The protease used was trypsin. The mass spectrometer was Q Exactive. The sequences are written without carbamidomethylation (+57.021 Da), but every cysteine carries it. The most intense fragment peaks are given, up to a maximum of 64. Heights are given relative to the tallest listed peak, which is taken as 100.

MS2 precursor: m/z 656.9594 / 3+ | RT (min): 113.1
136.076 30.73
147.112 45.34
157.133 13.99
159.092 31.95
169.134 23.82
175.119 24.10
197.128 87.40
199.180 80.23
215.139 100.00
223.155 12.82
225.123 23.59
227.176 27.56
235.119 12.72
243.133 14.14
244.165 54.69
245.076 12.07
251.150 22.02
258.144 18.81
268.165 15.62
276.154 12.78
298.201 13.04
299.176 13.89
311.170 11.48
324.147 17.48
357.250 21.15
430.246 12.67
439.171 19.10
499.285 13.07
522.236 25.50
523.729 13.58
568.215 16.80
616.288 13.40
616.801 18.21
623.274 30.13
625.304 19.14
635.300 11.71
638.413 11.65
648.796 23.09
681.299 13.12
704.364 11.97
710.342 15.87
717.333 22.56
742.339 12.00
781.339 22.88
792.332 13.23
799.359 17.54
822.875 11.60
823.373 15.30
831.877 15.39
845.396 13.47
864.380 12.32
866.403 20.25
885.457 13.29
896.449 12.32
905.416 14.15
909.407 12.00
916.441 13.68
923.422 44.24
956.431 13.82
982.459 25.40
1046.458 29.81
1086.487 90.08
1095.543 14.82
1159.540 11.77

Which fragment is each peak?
[(147.112, "y1 +K"), (276.154, "y2 +E"), (781.339, "y6"), (909.407, "y7 +Q"), (1046.458, "y8 +H"), (523.729, "y8^2"), (1159.540, "y9 +I"), (648.796, "y10^2 +H"), (799.359, "y12^2 +DW"), (243.133, "b2 +EL"), (923.422, "b7"), (258.144, "y2-H2O"), (616.288, "y5-CH4SO"), (845.396, "y7-CH4SO"), (982.459, "y8-CH4SO"), (1095.543, "y9-CH4SO"), (616.801, "y10-CH4SO^2"), (225.123, "b2-H2O"), (792.332, "b6-H2O"), (905.416, "b7-H2O"), (215.139, "a2"), (439.171, "internal DWH"), (568.215, "internal EDWH"), (159.092, "Imm-W")]

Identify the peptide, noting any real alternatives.
ELEDWHIHQTEQM(ox)EK
Confidence: very likely, 90%

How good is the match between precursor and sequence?
Compared with the calculated m/z (656.9634), the error amounts to -6.1 ppm.